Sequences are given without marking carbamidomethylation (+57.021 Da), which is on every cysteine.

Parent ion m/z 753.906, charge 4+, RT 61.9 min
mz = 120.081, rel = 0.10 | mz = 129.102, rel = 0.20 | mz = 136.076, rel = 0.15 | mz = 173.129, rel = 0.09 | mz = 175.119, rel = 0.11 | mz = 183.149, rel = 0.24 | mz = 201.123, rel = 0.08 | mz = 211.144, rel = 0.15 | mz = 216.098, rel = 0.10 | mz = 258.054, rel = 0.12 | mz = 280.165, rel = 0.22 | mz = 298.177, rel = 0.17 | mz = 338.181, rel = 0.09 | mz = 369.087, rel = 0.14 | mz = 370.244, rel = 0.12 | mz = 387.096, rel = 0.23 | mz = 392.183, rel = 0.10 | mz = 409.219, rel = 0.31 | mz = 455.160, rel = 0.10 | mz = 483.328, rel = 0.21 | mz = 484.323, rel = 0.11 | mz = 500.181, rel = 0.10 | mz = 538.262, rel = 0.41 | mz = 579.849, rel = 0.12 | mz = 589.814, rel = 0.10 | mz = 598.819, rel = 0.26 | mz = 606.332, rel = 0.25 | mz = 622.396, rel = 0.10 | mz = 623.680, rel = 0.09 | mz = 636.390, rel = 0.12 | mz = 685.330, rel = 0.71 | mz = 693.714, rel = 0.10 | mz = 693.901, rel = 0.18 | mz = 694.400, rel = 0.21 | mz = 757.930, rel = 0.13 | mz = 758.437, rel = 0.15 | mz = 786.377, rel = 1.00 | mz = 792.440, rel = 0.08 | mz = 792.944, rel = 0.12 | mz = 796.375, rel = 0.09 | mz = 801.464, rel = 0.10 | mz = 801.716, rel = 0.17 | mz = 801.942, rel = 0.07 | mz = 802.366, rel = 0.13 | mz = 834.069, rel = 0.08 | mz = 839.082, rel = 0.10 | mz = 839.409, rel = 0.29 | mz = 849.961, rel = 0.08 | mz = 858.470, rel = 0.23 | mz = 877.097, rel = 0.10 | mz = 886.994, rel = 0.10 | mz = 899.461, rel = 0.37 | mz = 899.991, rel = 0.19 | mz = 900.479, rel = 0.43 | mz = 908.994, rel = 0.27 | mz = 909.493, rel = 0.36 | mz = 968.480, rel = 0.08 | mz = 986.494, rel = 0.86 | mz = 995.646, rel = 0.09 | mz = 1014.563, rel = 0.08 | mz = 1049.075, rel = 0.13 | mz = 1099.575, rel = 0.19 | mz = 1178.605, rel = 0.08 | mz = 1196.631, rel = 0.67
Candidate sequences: {"KGIALGKVDIYLDQSNTPLSLTFEAYR": "secure"}
Modified residues: none
Matched intensity: 77%
Bonds covered: 17 of 26
Species: Homo sapiens
Residues whose order the peaks leave open: K1-A4, G6-Y11, S15-N16
Annotation:
mz = 120.081, rel = 0.10, label = F immonium | mz = 129.102, rel = 0.20, label = ? | mz = 136.076, rel = 0.15, label = Y immonium | mz = 173.129, rel = 0.09, label = int(LS-CO) | mz = 175.119, rel = 0.11, label = y1 | mz = 183.149, rel = 0.24, label = int(PL-CO) | mz = 201.123, rel = 0.08, label = int(LS) | mz = 211.144, rel = 0.15, label = int(PL) | mz = 216.098, rel = 0.10, label = int(QS) | mz = 258.054, rel = 0.12, label = ? | mz = 280.165, rel = 0.22, label = int(PLS-H2O) | mz = 298.177, rel = 0.17, label = int(PLS) | mz = 338.181, rel = 0.09, label = y2 | mz = 369.087, rel = 0.14, label = ? | mz = 370.244, rel = 0.12, label = b4 | mz = 387.096, rel = 0.23, label = ? | mz = 392.183, rel = 0.10, label = int(DIY) | mz = 409.219, rel = 0.31, label = y3 | mz = 455.160, rel = 0.10, label = ? | mz = 483.328, rel = 0.21, label = b5 | mz = 484.323, rel = 0.11, label = ? | mz = 500.181, rel = 0.10, label = ? | mz = 538.262, rel = 0.41, label = y4 | mz = 579.849, rel = 0.12, label = b11^2 | mz = 589.814, rel = 0.10, label = y10-H2O^2 | mz = 598.819, rel = 0.26, label = y10^2 | mz = 606.332, rel = 0.25, label = b17^3 | mz = 622.396, rel = 0.10, label = ? | mz = 623.680, rel = 0.09, label = ? | mz = 636.390, rel = 0.12, label = b12^2 | mz = 685.330, rel = 0.71, label = y5 | mz = 693.714, rel = 0.10, label = ? | mz = 693.901, rel = 0.18, label = b13^2 | mz = 694.400, rel = 0.21, label = b13^2 isotope | mz = 757.930, rel = 0.13, label = b14^2 | mz = 758.437, rel = 0.15, label = b14^2 isotope | mz = 786.377, rel = 1.00, label = y6 | mz = 792.440, rel = 0.08, label = b15-H2O^2 | mz = 792.944, rel = 0.12, label = b15-H2O^2 isotope | mz = 796.375, rel = 0.09, label = ? | mz = 801.464, rel = 0.10, label = ? | mz = 801.716, rel = 0.17, label = ? | mz = 801.942, rel = 0.07, label = ? | mz = 802.366, rel = 0.13, label = ? | mz = 834.069, rel = 0.08, label = ? | mz = 839.082, rel = 0.10, label = ? | mz = 839.409, rel = 0.29, label = ? | mz = 849.961, rel = 0.08, label = b16-NH3^2 | mz = 858.470, rel = 0.23, label = b16^2 | mz = 877.097, rel = 0.10, label = ? | mz = 886.994, rel = 0.10, label = ? | mz = 899.461, rel = 0.37, label = y7 | mz = 899.991, rel = 0.19, label = b17-H2O^2 | mz = 900.479, rel = 0.43, label = b17-NH3^2 | mz = 908.994, rel = 0.27, label = b17^2 | mz = 909.493, rel = 0.36, label = b17^2 isotope | mz = 968.480, rel = 0.08, label = y8-H2O | mz = 986.494, rel = 0.86, label = y8 | mz = 995.646, rel = 0.09, label = ? | mz = 1014.563, rel = 0.08, label = ? | mz = 1049.075, rel = 0.13, label = ? | mz = 1099.575, rel = 0.19, label = y9 | mz = 1178.605, rel = 0.08, label = ? | mz = 1196.631, rel = 0.67, label = y10

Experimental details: The sample was prepared from Homo sapiens. Digestion enzyme: trypsin. Fragment ions were generated by HCD.